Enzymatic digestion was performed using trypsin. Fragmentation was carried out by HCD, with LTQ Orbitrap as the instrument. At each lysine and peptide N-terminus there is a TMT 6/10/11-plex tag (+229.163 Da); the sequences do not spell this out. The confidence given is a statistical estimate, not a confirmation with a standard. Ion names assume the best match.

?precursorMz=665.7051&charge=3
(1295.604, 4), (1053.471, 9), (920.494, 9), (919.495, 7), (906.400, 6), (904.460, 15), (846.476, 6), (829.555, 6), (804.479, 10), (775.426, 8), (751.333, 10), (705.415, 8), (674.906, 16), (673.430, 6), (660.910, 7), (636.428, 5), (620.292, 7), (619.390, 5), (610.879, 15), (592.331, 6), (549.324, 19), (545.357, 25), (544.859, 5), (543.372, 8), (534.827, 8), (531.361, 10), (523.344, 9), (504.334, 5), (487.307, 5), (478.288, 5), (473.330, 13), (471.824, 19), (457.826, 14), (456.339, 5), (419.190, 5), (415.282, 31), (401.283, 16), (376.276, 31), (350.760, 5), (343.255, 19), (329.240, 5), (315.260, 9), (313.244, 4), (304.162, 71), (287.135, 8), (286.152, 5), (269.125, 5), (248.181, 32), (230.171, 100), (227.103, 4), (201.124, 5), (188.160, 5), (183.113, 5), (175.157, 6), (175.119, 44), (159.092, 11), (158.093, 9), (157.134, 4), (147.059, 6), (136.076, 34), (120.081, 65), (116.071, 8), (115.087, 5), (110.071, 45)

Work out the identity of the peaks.
120.081 imm. F, 158.093 y1-NH3, 175.119 y1, 230.171 cleaved tag, 286.152 y2-H2O, 287.135 y2-NH3, 304.162 y2, 315.260 a1, 343.255 b1, 350.760 b2 2+, 415.282 b3 2+, 419.190 y3, 471.824 b4 2+, 487.307 int KE, 545.357 b5 2+, 610.879 b6 2+, 674.906 b7 2+, 829.555 b3, 846.476 b10 2+, 906.400 y7, 1053.471 y8, 1295.604 y10

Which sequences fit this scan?
LKEIFMQVEDER
Posterior probability: 99%
Other possibilities: none found

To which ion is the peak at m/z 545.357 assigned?
The signal at m/z 545.357 corresponds to b5 2+, namely the first 5 residues (LKEIF), charge 2+.

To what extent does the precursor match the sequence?
The calculated m/z comes out at 665.7044, for an error of +1.1 ppm.